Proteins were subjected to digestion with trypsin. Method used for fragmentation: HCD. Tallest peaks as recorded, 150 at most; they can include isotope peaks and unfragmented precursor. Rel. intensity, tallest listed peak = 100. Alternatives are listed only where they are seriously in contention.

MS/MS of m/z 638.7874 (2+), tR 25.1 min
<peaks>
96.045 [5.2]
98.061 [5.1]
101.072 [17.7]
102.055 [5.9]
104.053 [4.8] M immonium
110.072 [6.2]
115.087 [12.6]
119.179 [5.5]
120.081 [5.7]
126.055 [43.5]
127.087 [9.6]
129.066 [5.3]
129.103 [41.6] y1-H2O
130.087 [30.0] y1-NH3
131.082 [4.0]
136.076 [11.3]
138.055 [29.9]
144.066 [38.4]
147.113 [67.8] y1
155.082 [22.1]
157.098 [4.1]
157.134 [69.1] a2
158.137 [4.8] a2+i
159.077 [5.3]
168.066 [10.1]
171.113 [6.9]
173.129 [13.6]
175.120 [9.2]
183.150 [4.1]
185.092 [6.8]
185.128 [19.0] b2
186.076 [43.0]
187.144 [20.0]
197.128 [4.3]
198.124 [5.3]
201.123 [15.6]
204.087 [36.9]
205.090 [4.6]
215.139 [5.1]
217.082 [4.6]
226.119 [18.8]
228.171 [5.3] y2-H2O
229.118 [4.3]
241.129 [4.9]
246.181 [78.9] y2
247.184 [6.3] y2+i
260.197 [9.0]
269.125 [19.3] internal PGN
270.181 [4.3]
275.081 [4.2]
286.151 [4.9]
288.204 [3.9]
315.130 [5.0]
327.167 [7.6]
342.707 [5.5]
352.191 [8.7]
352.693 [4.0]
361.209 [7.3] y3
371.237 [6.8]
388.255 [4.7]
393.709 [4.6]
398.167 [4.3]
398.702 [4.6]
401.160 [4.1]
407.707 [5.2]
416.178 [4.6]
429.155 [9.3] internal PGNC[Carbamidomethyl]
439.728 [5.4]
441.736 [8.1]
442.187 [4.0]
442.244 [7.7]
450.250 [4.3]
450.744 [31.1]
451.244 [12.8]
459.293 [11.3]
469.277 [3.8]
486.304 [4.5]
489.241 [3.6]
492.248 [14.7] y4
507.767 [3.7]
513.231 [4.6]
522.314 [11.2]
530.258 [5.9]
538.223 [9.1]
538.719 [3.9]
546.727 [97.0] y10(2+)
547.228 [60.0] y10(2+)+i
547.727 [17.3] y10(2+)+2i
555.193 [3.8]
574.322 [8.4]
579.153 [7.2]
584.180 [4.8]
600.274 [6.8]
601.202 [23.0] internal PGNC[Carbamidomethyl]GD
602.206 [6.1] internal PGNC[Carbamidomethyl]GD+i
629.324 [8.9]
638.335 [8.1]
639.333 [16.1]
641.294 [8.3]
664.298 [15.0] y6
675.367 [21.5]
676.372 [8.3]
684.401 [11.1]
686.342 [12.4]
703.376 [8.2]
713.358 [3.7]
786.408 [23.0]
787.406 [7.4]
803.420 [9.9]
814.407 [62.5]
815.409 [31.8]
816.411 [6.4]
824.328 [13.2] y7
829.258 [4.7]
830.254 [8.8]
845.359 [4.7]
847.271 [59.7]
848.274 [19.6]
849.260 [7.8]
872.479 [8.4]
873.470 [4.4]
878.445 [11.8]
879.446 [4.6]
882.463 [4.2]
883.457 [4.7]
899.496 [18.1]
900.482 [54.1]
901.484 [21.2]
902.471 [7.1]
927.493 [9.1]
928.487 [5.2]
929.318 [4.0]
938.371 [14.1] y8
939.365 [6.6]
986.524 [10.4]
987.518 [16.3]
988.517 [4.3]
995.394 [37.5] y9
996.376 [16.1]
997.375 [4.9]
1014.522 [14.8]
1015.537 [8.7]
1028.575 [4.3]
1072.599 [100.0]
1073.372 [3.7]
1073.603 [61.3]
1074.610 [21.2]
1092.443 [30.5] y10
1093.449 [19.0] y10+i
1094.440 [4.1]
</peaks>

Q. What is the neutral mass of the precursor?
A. By the relation M = (m/z − 1.00728) × 2, M is 1275.560 Da.

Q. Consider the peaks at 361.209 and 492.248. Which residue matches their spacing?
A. Gap: 131.039 | Match: methionine (M) | Residue mass: 131.040

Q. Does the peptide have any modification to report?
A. Modified: yes (carbamidomethylation on C6).

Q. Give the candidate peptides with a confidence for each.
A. ALPGNC[Carbamidomethyl]GDMDVK
Assignment confidence: secure
Competing matches: none
Likely also present: TIREEGQISPQTDAQLK (3+, m/z 638.67): b2 215.139, y2 260.197, b3 371.237, y3 388.255, y4 459.293, y5 574.322, b5 629.324, y6 675.367, b7 814.407, y8 900.482, b8 927.493, y9 987.518, b9 1014.522